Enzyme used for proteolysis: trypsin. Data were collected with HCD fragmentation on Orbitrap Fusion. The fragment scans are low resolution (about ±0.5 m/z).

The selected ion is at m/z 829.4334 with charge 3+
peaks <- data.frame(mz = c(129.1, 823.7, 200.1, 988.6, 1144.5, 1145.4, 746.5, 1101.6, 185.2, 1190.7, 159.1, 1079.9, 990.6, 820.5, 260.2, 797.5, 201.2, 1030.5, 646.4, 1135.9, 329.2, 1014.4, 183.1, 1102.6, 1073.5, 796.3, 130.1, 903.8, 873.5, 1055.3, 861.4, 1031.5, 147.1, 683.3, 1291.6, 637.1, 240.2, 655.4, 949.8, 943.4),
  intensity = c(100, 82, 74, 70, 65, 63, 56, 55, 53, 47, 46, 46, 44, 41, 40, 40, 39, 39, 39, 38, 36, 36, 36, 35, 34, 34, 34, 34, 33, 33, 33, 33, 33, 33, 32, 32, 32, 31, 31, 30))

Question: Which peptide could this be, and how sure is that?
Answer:
1. AQEMEKDQLAQLLDEKDLLQK | 99%

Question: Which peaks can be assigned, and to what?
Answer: 129.1 y1-18 | 147.1 y1 | 183.1 b2-17 | 200.1 b2 | 329.2 b3 | 637.1 b11^2 | 823.7 prec-18^3 | 873.5 y7 | 949.8 y16^2 | 988.6 y8 | 1014.4 y17^2 | 1073.5 b9 | 1079.9 y18^2 | 1101.6 y9 | 1102.6 y9+i | 1144.5 b10 or y19^2

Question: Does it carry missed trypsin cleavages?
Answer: No cut occurred after K6 and K16, so the count is 2.